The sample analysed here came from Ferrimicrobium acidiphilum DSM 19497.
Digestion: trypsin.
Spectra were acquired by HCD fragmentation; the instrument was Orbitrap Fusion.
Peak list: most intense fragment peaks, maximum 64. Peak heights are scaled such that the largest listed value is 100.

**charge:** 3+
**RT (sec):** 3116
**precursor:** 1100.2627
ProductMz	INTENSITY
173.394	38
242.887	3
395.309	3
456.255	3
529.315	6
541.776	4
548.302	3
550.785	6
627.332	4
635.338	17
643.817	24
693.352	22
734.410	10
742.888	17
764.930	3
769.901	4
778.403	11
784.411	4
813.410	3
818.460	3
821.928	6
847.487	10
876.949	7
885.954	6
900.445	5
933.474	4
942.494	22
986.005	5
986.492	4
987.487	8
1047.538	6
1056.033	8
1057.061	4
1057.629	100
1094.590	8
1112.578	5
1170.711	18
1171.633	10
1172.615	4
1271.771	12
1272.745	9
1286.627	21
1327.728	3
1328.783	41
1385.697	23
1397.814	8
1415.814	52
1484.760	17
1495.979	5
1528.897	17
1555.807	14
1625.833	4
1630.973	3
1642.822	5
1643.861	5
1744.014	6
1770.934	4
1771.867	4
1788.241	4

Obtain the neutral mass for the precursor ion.
Using (m/z − 1.00728) × 3, the mass is 3297.766 Da.

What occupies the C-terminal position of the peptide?
K, lysine.

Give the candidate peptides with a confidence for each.
1. RIELDSADSIADVVASQLSGTIPIIVSSGSLGK - confident, 99%

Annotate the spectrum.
{"529.315": "y_11 2+", "541.776": "b_10-H2O 2+", "548.302": "y_6", "550.785": "b_10 2+", "635.338": "y_7", "643.817": "b_12 2+", "693.352": "b_13 2+", "734.410": "y_8", "742.888": "b_14 2+", "769.901": "b_15-NH3 2+", "778.403": "b_15 2+", "813.410": "b_16-NH3 2+", "821.928": "b_16 2+", "847.487": "y_9", "876.949": "b_17-H2O 2+", "885.954": "b_17 2+", "900.445": "b_8", "933.474": "b_18-H2O 2+", "942.494": "b_18 2+", "986.005": "b_19 2+", "987.487": "b_9", "1056.033": "b_21-H2O 2+", "1057.629": "y_11", "1094.590": "p-NH3 3+", "1112.578": "b_22-H2O 2+", "1170.711": "y_12", "1271.771": "y_13", "1286.627": "b_12", "1327.728": "y_28-H2O 2+", "1328.783": "y_14", "1385.697": "b_13", "1397.814": "y_15-H2O", "1415.814": "y_15", "1484.760": "b_14", "1528.897": "y_16", "1555.807": "b_15", "1625.833": "b_16-NH3", "1642.822": "b_16", "1744.014": "y_18"}

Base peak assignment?
It is y_11 at m/z 1057.629: the last 11 residues (PIIVSSGSLGK), charge 1+.

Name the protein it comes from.
Bifunctional phosphoglucose/phosphomannose isomerase (FEAC_12120, A0A0D8FVD4), residues 181 to 213.

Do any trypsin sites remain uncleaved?
The enzyme failed to cut after R1, giving a count of 1.